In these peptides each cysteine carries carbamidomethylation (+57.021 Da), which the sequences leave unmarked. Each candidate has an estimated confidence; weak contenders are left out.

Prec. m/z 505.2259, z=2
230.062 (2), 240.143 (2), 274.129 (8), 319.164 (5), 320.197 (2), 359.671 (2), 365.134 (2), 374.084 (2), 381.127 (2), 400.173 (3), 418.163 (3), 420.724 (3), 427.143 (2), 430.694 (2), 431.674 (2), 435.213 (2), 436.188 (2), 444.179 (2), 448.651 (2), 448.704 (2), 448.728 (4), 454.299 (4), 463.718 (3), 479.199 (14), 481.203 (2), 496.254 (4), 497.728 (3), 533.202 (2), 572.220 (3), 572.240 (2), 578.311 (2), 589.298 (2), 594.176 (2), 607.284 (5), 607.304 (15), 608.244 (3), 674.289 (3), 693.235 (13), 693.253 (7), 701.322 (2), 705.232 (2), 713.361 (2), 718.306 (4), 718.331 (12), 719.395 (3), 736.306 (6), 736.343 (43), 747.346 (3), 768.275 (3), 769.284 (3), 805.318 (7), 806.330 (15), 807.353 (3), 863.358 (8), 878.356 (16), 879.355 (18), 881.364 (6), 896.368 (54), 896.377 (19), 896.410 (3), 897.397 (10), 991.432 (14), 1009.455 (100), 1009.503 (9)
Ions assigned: 319.16 is y3 +DGK, 479.20 is y4 +C, 607.28 is y5 +K, 736.34 is y6 +E, 896.37 is y7 +C, 274.13 is b2 +LC, 806.33 is b6, 863.36 is b7 +G, 718.33 is y6-H2O, 359.67 is y6-H2O^2+, 878.36 is y7-H2O, 879.36 is y7-NH3, 1009.46 is precursor
Matches:
- LCEKCDGK: 0.99
Mods: only the fixed ones; Monoisotopic mass: 1008.4369 Da; Intensity explained: 59%; Species: Arabidopsis thaliana; Observed mass: 1008.437 Da

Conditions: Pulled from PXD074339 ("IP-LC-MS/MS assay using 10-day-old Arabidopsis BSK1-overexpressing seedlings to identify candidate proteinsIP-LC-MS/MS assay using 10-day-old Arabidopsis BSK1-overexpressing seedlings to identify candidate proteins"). Organism(s): Arabidopsis thaliana. The sample: material: seedlings; time: 10 days; extract: anti-GFP immunoprecipitation. Proteins were digested with trypsin. MS instrument: timsTOF Pro | fragmentation: CID.